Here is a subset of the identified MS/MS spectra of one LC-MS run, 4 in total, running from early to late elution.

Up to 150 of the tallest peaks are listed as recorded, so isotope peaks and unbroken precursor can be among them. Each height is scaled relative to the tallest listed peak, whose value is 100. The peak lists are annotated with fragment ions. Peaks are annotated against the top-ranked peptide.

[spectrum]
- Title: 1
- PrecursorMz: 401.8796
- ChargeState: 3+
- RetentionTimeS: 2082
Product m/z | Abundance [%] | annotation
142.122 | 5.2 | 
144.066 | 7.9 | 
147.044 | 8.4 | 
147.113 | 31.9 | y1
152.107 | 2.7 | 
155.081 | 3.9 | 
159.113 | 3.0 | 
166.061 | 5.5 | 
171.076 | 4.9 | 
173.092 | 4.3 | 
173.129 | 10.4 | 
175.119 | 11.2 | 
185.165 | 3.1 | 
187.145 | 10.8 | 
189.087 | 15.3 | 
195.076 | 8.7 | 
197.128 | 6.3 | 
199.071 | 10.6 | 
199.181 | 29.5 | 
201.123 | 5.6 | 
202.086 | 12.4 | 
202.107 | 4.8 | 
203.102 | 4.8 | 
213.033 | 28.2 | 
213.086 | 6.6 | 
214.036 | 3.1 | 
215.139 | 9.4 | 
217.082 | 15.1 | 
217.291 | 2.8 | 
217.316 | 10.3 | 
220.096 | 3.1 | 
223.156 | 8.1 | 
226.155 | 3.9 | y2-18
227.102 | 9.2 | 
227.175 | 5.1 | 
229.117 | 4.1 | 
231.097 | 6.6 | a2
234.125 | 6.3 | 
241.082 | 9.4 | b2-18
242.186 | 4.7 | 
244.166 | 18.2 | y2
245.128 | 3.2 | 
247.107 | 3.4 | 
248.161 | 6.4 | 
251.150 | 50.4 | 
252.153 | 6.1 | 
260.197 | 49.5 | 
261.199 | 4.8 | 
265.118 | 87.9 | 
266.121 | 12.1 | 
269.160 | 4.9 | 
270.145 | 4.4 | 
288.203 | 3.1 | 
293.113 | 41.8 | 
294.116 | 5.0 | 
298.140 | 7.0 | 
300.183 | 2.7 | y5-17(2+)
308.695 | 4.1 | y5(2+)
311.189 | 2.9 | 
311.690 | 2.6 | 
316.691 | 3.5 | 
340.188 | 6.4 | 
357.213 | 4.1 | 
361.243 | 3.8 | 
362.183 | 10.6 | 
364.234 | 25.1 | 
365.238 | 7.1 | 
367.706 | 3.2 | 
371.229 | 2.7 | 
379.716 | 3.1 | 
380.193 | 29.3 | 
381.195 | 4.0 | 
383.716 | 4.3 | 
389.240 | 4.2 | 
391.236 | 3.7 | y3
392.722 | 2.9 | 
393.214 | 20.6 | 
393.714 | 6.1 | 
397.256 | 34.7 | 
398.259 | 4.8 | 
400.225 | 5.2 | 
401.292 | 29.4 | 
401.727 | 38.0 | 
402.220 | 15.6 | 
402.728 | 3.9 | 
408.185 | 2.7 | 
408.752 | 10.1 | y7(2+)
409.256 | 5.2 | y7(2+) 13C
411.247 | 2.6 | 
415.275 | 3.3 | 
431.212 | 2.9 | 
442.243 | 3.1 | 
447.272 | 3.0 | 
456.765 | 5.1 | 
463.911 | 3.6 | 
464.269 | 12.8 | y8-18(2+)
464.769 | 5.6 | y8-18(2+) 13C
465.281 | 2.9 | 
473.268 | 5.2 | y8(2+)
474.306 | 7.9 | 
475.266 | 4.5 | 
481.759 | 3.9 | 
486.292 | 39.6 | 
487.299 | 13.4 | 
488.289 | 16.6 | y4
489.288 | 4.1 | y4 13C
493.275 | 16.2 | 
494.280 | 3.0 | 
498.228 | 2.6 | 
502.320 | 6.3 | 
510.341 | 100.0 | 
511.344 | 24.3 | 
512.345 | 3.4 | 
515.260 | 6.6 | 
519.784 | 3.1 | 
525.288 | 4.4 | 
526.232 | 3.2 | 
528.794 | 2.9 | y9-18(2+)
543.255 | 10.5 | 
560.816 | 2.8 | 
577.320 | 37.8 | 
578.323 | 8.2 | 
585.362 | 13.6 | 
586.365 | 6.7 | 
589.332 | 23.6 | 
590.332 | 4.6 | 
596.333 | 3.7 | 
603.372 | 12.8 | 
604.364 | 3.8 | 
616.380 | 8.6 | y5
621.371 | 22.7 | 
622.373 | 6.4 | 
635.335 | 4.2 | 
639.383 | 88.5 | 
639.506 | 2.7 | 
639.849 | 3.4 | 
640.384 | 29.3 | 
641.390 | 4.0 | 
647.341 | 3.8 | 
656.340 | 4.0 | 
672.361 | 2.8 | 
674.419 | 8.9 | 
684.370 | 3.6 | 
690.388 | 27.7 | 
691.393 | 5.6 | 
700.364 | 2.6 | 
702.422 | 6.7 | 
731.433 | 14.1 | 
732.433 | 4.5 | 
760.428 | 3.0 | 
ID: EEESIKPFPK
Reliability: 90%
Chemical formula: C55H86N12O18 | Order not shown by the fragments: S4-I5
Probable co-eluting peptide: AGATLEIK/2 at m/z 401.74, with y2 260.197, y3 389.240, y4 502.320, y5 603.372, y7 731.433

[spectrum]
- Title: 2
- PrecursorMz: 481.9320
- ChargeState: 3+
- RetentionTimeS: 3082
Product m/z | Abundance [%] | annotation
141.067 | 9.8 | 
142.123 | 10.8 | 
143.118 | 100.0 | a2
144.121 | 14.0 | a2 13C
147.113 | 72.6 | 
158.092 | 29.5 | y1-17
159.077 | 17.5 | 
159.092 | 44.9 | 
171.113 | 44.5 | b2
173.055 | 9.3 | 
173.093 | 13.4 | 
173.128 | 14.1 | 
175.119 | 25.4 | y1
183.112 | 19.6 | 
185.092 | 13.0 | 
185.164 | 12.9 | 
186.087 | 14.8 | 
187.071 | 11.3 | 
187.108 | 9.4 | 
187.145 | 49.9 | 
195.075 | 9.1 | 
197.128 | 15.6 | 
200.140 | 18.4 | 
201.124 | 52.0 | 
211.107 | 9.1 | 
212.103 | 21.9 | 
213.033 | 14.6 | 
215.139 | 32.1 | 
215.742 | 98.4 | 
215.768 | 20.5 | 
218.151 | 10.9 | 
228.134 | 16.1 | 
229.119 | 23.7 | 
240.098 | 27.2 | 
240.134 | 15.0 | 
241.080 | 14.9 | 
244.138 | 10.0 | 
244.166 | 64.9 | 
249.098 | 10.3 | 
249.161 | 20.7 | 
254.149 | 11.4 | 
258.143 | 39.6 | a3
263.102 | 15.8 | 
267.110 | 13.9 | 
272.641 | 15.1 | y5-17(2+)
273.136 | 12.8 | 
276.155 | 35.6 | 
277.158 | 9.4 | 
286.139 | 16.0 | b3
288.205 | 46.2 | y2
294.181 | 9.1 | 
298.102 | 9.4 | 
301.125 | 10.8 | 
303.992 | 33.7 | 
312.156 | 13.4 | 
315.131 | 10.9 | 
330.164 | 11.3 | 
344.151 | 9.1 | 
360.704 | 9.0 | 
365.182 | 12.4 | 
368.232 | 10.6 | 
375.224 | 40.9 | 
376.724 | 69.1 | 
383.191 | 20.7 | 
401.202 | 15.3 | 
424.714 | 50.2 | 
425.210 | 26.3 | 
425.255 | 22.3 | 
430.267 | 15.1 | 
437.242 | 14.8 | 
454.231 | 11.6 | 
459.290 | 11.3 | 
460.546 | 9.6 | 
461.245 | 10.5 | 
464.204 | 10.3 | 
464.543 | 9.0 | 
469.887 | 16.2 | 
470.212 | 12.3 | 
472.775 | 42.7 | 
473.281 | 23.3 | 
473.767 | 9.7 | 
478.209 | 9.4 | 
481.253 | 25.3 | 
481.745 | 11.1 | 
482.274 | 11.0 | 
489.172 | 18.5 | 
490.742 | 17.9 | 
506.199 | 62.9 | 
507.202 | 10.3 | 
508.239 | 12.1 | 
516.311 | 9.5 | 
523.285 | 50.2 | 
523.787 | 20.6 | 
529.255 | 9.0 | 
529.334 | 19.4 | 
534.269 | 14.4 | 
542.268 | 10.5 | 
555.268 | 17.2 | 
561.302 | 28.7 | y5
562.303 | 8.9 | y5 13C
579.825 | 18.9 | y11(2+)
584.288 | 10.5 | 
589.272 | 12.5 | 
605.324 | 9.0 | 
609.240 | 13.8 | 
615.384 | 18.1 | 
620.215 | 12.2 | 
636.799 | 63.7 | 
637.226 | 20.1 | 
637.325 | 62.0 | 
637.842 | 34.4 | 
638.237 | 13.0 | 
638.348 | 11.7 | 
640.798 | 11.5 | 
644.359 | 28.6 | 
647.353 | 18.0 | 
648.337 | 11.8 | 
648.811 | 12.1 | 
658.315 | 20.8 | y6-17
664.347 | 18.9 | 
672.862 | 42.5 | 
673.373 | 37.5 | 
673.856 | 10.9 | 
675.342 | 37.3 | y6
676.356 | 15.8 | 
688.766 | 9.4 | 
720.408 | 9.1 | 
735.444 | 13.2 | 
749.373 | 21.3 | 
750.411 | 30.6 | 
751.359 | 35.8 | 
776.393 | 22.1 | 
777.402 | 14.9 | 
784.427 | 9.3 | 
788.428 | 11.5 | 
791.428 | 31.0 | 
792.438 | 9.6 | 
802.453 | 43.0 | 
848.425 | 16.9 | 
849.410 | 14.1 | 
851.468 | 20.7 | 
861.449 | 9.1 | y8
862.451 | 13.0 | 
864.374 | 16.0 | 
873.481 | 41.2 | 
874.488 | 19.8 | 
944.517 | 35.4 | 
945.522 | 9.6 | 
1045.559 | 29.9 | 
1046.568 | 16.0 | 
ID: LGDAILSVNGTDLR
Reliability: 90%
Chemical formula: C61H106N18O22 | Order not shown by the fragments: L1-G2, A4-L6, S7-V8, G10-D12
Probable co-eluting peptide: GDFDVSVPK/2 at m/z 482.24, with y1 147.113, b2 173.055, y2 244.166, y4 430.267, y5 529.334, y6 644.359, y7 791.428

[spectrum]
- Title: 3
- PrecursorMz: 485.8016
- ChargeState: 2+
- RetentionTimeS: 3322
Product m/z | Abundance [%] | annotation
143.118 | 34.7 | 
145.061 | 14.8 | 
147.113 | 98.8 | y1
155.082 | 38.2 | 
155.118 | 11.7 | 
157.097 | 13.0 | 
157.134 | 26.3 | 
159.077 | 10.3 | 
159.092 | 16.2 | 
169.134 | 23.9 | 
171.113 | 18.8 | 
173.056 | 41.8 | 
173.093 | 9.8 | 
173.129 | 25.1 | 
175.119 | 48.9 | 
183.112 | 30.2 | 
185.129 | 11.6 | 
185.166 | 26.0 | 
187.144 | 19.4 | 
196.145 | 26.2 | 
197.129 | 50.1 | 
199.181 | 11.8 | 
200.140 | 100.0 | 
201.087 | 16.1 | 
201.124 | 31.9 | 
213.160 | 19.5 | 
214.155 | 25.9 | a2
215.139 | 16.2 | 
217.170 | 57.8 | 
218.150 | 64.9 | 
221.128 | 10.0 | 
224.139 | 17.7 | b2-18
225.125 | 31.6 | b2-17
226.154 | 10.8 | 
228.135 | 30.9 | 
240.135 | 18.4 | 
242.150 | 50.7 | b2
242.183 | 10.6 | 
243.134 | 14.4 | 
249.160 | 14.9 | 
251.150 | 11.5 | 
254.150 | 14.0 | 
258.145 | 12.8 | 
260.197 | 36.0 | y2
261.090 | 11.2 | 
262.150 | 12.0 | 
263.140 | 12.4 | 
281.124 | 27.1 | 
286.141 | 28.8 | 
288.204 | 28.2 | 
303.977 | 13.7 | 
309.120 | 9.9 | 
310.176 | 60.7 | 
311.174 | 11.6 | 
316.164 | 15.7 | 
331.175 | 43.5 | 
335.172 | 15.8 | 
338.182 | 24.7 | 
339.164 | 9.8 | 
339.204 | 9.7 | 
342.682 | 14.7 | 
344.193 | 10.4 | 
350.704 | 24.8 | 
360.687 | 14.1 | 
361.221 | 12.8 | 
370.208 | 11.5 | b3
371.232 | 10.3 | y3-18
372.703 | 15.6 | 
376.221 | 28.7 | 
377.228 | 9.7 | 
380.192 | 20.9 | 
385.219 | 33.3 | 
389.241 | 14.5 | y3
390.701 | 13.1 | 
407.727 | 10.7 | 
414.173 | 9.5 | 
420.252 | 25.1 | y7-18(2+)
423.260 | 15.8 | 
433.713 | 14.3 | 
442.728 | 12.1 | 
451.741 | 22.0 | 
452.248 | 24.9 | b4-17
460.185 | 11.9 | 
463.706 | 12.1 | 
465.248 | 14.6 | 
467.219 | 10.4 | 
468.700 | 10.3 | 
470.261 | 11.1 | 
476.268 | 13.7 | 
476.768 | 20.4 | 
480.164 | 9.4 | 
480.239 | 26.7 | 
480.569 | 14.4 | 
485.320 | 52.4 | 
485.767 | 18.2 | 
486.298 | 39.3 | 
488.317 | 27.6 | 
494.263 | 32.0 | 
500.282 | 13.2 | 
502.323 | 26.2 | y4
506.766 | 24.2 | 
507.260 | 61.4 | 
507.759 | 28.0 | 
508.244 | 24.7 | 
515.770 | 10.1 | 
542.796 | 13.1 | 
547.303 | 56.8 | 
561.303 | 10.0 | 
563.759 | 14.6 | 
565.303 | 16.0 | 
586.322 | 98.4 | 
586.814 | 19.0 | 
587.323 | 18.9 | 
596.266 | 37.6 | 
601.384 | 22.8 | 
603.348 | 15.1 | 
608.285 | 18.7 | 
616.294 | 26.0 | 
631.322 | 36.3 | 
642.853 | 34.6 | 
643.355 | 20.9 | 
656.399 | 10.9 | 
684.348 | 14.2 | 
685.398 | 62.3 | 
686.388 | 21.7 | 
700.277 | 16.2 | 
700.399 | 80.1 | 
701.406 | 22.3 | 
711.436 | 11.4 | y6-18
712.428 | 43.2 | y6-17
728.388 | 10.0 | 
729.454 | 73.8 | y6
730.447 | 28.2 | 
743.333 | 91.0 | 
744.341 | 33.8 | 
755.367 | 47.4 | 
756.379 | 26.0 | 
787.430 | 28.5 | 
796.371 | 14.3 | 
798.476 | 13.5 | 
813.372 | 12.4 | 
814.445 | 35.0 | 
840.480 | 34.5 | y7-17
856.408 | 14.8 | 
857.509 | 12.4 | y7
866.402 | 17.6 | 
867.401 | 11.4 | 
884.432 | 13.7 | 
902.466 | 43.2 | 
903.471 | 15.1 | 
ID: LQQVLELK
Reliability: 99%
Chemical formula: C44H79N11O13 | Order not shown by the fragments: none

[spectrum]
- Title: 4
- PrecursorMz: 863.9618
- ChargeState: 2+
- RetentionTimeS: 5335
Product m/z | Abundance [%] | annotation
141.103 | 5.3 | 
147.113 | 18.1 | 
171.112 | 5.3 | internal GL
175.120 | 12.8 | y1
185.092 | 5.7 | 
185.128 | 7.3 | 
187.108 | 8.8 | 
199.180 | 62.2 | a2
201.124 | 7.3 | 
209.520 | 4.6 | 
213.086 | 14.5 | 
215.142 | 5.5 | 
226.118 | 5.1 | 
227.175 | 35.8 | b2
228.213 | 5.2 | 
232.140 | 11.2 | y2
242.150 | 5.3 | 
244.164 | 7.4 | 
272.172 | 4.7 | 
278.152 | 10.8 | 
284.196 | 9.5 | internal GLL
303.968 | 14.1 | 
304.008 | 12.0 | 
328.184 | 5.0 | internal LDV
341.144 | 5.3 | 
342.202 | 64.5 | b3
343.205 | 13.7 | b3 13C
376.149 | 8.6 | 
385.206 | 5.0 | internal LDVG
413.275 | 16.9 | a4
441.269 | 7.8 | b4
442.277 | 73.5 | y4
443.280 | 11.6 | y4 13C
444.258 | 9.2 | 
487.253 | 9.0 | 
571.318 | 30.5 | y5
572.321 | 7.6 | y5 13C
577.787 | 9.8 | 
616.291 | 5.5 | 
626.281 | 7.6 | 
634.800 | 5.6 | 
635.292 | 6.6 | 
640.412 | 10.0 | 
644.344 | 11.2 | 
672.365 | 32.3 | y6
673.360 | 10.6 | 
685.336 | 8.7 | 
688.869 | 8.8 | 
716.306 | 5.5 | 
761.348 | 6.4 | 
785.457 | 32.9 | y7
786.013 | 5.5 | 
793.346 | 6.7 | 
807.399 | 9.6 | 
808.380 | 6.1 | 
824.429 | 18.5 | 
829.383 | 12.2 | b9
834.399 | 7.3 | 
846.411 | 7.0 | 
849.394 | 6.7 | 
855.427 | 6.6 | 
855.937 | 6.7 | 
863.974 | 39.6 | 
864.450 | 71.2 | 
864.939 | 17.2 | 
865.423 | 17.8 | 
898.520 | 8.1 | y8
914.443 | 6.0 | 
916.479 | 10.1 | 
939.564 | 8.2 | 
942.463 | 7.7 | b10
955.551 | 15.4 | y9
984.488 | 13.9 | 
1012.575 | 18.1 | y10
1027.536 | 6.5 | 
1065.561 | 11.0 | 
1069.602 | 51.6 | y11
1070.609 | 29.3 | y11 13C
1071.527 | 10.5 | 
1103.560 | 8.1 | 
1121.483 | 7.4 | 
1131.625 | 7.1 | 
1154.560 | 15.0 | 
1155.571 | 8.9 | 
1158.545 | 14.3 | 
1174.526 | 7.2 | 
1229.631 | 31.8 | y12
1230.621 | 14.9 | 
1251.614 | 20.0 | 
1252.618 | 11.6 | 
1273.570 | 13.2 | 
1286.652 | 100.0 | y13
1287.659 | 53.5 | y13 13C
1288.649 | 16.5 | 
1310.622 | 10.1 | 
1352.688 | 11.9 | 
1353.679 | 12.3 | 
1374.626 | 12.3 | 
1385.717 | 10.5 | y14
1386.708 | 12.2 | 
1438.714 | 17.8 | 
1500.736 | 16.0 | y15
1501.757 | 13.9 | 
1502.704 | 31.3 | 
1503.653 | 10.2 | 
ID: ILDVGC(+57.02)GGGLLTEPLGR
Reliability: 99%
Chemical formula: C74H127N21O24S | Order not shown by the fragments: P14-L15

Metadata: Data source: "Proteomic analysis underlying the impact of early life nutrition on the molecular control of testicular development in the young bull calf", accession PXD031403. The sample analysed here came from Bos taurus. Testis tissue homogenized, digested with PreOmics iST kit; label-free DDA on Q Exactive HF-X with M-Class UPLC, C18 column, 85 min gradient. Sample conditions: material: testes parenchyma. Protein digestion was performed with trypsin. MS2 fragmentation method: HCD.